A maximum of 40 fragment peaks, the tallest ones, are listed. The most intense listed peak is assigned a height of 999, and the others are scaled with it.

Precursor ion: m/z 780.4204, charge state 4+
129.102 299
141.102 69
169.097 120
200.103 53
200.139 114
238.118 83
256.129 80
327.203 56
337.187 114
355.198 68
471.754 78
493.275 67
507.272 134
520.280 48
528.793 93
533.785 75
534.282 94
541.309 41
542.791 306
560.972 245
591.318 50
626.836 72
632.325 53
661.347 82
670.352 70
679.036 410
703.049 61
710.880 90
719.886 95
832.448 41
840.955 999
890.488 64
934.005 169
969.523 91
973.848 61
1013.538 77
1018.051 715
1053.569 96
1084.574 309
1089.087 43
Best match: AKDQTKAQAAAPASVPAQAPKRTQAPTKASE [90%]
Mods: none
Elemental formula: C132H224N42O45
Calculated mass: 3117.6531 Da
Precursor mass error: -0.2 ppm
Explained intensity: 88%
Bond coverage: 9 of 30
Observed mass: 3117.652 Da
Order not shown by the fragments: A1-K2, D3-A9, P16-A25, P26-E31
Marked peaks: 632.325 is y6 | 840.955 is y16²⁺ | 560.972 is y16³⁺ | 890.488 is y17²⁺ | 934.005 is y18²⁺ | 969.523 is y19²⁺ | 1018.051 is y20²⁺ | 679.036 is y20³⁺ | 1053.569 is y21²⁺ | 1089.087 is y22²⁺ | 973.848 is y29³⁺ | 200.139 is b2 | 471.754 is b9²⁺ | 1013.538 is b10 | 507.272 is b10²⁺ | 1084.574 is b11 | 542.791 is b11²⁺ | 591.318 is b12²⁺ | 626.836 is b13²⁺ | 670.352 is b14²⁺ | 719.886 is b15²⁺ | 832.448 is y16-NH3²⁺ | 533.785 is b11-H2O²⁺ | 534.282 is b11-NH3²⁺ | 661.347 is b14-H2O²⁺ | 710.880 is b15-H2O²⁺ | 141.102 is int(AP-CO) | 169.097 is int(AP) | 200.103 is int(AQ) | 238.118 is int(PAS-H2O) | 256.129 is int(PAS) | 327.203 is int(PTK) | 355.198 is int(PASV)

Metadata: The sample originates from Homo sapiens. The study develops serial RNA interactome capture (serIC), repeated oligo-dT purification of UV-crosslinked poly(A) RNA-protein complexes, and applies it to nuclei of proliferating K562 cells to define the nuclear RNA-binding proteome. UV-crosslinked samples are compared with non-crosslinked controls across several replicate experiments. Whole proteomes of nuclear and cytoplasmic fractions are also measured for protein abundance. Recorded for this sample: strain: K562; material: cytoplasmic fraction; extract: total protein; method: nanoLC-MS/MS Q Exactive Plus, data-dependent; fraction: unfractionated. The technique used to fragment the peptides was HCD.